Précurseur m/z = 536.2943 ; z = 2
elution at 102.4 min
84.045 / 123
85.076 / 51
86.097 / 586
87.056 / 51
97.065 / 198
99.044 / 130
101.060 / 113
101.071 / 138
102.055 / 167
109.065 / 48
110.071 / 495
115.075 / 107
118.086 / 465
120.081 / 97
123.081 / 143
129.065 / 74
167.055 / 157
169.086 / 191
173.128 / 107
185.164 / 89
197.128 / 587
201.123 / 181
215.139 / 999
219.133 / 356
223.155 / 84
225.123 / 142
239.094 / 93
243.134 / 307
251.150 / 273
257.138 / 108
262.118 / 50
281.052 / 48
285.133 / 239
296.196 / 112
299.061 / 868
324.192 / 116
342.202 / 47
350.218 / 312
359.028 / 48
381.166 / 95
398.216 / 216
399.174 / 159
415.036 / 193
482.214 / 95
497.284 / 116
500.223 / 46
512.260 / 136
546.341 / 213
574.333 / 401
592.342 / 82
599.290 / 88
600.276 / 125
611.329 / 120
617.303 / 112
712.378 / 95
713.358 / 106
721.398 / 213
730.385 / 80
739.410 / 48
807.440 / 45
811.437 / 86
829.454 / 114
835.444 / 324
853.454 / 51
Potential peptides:
1) ELVLHFNTV (prob. 99%)
Mods: none
Theoretical neutral mass: 1070.5760 Da
Precursor error: -1.9 ppm
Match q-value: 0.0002
Precursor neutral mass: 1070.574 Da
Peak identities: imm(E-H2O) (84.045), imm(L/I) (86.097), imm(N) (87.056), a1 (102.055), imm(H) (110.071), y1 (118.086), imm(F) (120.081), y2-H2O (201.123), a2 (215.139), y2 (219.133), int. LH-CO (223.155), b2-H2O (225.123), b2 (243.134), int. LH (251.150), int. HF-CO (257.138), int. FN (262.118), int. HF (285.133), b3-H2O (324.192), b3 (342.202), int. VLH (350.218), int. LHF (398.216), int. HFN (399.174), int. VLHF (497.284), int. HFNT (500.223), int. LHFN (512.260), b5-H2O (574.333), b5 (592.342), y5-H2O (599.290), y5-NH3 (600.276), y5 (617.303), y6-H2O (712.378), y6-NH3 (713.358), b6-H2O (721.398), y6 (730.385), b6 (739.410), y7-H2O (811.437), y7 (829.454), b7-H2O (835.444), b7 (853.454)

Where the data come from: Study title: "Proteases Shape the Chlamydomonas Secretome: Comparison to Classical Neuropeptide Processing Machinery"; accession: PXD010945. Sample origin: Chlamydomonas reinhardtii. Experimental condition: material: soluble secretome of mating gametes; extract: SDS-PAGE gel slice, tryptic digest. Protease: trypsin. The peptides were measured on Orbitrap Fusion.